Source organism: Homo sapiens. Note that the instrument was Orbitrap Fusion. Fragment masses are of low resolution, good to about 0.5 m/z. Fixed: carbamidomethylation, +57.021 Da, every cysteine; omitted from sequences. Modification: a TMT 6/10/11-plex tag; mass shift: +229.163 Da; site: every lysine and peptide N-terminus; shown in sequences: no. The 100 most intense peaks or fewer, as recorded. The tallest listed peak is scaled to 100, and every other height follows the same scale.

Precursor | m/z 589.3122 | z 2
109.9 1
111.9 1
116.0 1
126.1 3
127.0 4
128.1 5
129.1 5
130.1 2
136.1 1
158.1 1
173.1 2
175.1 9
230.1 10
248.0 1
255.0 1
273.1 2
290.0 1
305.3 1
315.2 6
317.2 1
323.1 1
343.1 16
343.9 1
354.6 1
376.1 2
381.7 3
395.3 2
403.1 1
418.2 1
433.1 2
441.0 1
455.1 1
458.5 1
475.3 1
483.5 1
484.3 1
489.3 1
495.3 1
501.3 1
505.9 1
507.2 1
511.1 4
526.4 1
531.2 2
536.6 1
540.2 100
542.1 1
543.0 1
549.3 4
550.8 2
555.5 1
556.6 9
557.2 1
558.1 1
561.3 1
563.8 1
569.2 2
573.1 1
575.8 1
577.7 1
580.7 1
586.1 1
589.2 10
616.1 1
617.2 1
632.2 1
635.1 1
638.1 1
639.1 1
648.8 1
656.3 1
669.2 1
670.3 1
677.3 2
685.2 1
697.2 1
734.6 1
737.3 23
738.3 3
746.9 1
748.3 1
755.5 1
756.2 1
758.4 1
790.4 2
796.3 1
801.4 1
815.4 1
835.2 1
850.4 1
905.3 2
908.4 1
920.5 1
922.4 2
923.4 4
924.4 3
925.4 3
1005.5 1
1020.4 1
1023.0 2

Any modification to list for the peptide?
Yes. On the peptide: phosphorylation on S5.

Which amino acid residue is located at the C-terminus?
Arginine, R.

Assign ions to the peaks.
175.1 -> y1, 343.1 -> b1, 511.1 -> b3, 569.2 -> y5-H3PO4, 737.3 -> y7-H3PO4, 315.2 -> a1, 540.2 -> p-H3PO4++

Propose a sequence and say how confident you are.
LPAPS[+79.9663]IDR (confidence 99%)